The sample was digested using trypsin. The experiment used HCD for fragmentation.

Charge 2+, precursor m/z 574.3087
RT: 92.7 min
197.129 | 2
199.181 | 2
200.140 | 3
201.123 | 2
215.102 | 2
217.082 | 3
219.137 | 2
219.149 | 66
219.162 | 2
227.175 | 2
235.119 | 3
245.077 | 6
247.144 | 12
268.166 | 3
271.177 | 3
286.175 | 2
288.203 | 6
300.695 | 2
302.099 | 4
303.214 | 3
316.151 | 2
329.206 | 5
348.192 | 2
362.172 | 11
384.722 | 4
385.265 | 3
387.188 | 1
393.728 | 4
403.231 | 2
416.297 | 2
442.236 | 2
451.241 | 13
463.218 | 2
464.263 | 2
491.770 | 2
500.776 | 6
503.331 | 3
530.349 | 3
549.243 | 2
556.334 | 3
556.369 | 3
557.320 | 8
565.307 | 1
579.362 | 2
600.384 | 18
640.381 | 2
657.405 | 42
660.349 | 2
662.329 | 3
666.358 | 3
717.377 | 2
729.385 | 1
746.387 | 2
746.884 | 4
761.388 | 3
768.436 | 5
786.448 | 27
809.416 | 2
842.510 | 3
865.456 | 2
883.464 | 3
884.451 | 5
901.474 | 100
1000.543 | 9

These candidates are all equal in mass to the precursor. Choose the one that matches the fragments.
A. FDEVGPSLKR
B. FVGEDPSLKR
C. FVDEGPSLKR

The answer is C. The b and y ion matches total 9 for A, 10 for B and 15 for C.

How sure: 0.99
Assigned peaks: 901.47 [y8], 219.15 [a2], 657.41 [y6], 786.45 [y7], 600.38 [y5], 451.24 [y8++], 247.14 [b2], 362.17 [b3], 1000.54 [y9], 500.78 [y9++], 245.08 [internal DE], 329.21 [y6++], 768.44 [y7-H2O], 884.45 [y8-NH3], 393.73 [y7++], 384.72 [y7-H2O++], 302.10 [internal DEG], 883.46 [y8-H2O], 217.08 [internal DE-CO], 503.33 [y4], 303.21 [y2], 640.38 [y6-NH3], 201.12 [internal SL], 442.24 [y8-H2O++], 416.30 [y3], 300.70 [y5++], 491.77 [y9-H2O++], 215.10 [internal VD], 565.31 [prec-H2O++]